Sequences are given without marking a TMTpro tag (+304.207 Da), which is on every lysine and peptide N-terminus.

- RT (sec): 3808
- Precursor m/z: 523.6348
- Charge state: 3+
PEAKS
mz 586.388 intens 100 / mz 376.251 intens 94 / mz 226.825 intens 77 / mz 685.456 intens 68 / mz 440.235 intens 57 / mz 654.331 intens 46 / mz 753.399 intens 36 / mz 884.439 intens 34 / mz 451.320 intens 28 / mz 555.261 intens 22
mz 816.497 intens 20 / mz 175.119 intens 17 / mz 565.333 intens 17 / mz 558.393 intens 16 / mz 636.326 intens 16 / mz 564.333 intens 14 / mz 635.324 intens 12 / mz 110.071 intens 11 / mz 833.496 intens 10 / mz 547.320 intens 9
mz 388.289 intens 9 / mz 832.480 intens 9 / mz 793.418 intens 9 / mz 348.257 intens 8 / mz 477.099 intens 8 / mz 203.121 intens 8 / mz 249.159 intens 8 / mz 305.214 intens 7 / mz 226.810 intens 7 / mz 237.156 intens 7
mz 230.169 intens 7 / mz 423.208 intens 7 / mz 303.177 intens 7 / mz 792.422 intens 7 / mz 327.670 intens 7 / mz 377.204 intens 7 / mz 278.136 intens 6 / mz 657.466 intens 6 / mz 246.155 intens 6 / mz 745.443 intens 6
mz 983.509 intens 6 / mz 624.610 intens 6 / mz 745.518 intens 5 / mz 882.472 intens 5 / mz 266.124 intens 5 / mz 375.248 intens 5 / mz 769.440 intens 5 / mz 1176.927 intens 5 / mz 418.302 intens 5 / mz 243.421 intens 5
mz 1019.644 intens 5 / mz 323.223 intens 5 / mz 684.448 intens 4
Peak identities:
586.388 → b(3)
376.251 → b(1)
685.456 → b(4)
440.235 → y(3)
654.331 → y(5)
753.399 → y(6)
884.439 → y(7)
555.261 → y(4)
816.497 → b(5)
175.119 → y(1)
558.393 → a(3)
636.326 → y(5)-H2O
110.071 → imm(H)
348.257 → a(1)
305.214 → intact tag
423.208 → y(3)-NH3
303.177 → y(2)
327.670 → y(5)(2+)
377.204 → y(6)(2+)
278.136 → y(4)(2+)
657.466 → a(4)
983.509 → y(8)
266.124 → int. HQ
Match: APLVMVVDHQR
Match confidence: 0.99
PTMs: only the fixed ones
Elemental formula: C63[13C]7H118N18[15N]2O18S
Precursor mass error: -0.2 ppm
Explained intensity: 66%
Cleavages seen: 9 of 10
Observed mass: 1567.883 Da
Stretches of unproven order: P2-L3

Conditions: Digestion was done with trypsin. MS used: Orbitrap Fusion Lumos.